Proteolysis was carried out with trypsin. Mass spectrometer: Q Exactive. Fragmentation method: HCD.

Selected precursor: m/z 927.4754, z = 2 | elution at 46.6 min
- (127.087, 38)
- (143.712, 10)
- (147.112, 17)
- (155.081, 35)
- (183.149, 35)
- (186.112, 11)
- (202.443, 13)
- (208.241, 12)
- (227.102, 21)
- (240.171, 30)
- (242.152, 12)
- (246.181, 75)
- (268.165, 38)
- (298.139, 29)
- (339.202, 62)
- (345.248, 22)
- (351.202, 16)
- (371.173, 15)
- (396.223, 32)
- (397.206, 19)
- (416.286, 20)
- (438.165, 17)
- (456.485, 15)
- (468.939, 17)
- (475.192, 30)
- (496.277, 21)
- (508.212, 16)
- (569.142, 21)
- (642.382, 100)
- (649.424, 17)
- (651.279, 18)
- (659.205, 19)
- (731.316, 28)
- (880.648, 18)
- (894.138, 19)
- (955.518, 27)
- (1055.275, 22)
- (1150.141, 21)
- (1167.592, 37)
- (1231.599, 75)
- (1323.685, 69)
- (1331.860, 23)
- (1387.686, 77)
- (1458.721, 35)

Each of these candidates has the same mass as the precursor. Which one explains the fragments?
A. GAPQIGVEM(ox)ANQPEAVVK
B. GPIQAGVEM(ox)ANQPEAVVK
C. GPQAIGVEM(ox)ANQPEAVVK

GPIQAGVEM(ox)ANQPEAVVK, listed as B. Match counts for b and y ions: 8 for A, 12 for B and 9 for C.

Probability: 0.99
Identified fragments: y6 = 642.382; y13 = 1387.686; y2 = 246.181; y11 = 1231.599; y13-CH4SO = 1323.685; int. PIQ = 339.202; a2 = 127.087; b3 = 268.165; y11-CH4SO = 1167.592; b2 = 155.081; y14 = 1458.721; b4 = 396.223; a3 = 240.171; int. PEA = 298.139; y9 = 955.518; y3 = 345.248; int. PEAVV = 496.277; int. PE = 227.102; y4 = 416.286; int. PEAV = 397.206; y1 = 147.112